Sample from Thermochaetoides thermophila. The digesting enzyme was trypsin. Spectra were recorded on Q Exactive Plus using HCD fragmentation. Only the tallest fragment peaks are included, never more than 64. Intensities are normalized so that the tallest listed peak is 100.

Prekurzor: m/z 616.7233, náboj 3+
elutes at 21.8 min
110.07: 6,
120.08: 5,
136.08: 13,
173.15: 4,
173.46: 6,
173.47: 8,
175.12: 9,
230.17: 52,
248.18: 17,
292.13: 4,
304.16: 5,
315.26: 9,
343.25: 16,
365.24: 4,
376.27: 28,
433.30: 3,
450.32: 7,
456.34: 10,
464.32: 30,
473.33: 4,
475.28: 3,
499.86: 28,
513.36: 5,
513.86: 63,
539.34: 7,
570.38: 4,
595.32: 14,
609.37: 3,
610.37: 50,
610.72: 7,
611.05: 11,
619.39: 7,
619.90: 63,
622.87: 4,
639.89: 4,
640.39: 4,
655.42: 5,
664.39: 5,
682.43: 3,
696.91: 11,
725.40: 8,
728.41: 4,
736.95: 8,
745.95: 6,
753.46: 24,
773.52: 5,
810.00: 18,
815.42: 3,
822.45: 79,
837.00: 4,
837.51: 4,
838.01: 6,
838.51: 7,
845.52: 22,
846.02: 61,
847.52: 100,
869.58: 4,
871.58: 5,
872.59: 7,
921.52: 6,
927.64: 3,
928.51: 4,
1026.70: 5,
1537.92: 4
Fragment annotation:
imm(Y): 136.08
whole tag: 230.17
a1: 315.26
b1: 343.25
y1: 376.27
b2: 456.34
b4++: 464.32
b5++: 513.86
y2: 539.34
b3: 570.38
y3: 610.37
prec-H2O+++: 610.72
prec-NH3+++: 611.05
b7++: 619.90
y7++: 639.89
y7++ isotope: 640.39
b8++: 655.42
y8++: 696.91
y4: 725.40
b9++: 736.95
y9++: 753.46
y5: 822.45
y6: 921.52
b4: 927.64
b5: 1026.70
First choice: (tmt)-ILNK(tmt)VPDAYK(tmt)
Confidence in the match: 99%
Mods: a TMT 6/10/11-plex tag on the N-terminus, a TMT 6/10/11-plex tag on K4 and a TMT 6/10/11-plex tag on K10
Formula: C78[13C]12H149N16[15N]3O21
Calculated monoisotopic mass: 1847.1489 Da
Error: -0.5 ppm
Matched intensity: 55%
Bonds covered: 9 of 9
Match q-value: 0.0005
Taxon: Chaetomium thermophilum